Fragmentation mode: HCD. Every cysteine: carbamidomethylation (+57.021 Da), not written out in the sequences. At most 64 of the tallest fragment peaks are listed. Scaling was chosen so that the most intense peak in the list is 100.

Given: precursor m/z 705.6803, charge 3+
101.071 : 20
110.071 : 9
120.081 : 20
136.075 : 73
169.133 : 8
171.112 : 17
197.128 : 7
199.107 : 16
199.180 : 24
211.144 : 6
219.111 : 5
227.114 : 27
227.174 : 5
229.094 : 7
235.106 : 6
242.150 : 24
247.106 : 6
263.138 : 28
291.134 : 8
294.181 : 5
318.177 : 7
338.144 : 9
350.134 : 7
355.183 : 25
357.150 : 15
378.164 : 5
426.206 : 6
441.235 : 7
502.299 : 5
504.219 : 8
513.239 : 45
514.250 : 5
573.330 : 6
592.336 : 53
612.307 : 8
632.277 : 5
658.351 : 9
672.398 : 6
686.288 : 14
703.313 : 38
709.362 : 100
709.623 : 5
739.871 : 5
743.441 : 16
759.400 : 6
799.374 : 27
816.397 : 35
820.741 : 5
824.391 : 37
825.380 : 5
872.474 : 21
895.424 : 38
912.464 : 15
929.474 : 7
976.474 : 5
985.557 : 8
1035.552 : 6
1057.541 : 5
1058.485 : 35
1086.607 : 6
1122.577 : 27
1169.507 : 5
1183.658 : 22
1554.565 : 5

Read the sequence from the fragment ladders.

The precursor at m/z 705.6803 with charge 3+ has a neutral mass of 2114.019 Da.

From a start of water plus a proton (19.018), the y ions read from the C-terminal end:
y2 227.114: +208.096 = possibly A + H (order not shown)
y4 426.206: +199.092 = possibly A + Q (order not shown)
y5 513.239: +87.033 = S
y6 612.307: +99.068 = V
y7 709.362: +97.055 = P
y8 824.391: +115.029 = D
y9 895.424: +71.033 = A
y10 1058.485: +163.061 = Y
Remainder from the last y ion to MH+: 1056.54 = residues not identified by this step

The b ladder begins at 1.007 (a proton) and is read from the N-terminus:
b2 229.094: +228.087 = possibly M + P, or N + N (order not shown)
b3 357.150: +128.056 = Q
b4 504.219: +147.069 = F
b5 632.277: +128.058 = Q
b6 703.313: +71.036 = A
b7 816.397: +113.084 = L/I
b8 929.474: +113.077 = L/I
b9 1057.541: +128.067 = Q

These steps get as far as <gap 228.087>QFQALLQYADPVS<gap 199.092><gap 208.096>, leaving the gaps open. Read L as L or I.

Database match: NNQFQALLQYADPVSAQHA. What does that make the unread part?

NN weighs 228.086, for the gap of 228.087.
AQ weighs 199.096, for the gap of 199.092.
HA weighs 208.096, for the gap of 208.096.
Peptide mass: 2114.018 Da (calculated).

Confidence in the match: almost certain, 99%
Explained peaks: imm(Q) (101.071), imm(H) (110.071), imm(F) (120.081), imm(Y) (136.075), PV-CO internal (169.133), PV internal (197.128), LL-CO internal (199.180), y2 (227.114), LL internal (227.174), b2 (229.094), YA internal (235.106), LQ internal (242.150), y3-NH3 (338.144), YAD internal (350.134), y7 2+ (355.183), b3 (357.150), y4 (426.206), b4 (504.219), y5 (513.239), y6 (612.307), b5 (632.277), b6-NH3 (686.288), b6 (703.313), y7 (709.362), b7-NH3 (799.374), b7 (816.397), y8 (824.391), y9 (895.424), b8-NH3 (912.464), b8 (929.474), b9 (1057.541), y10 (1058.485), y11-NH3 (1169.507)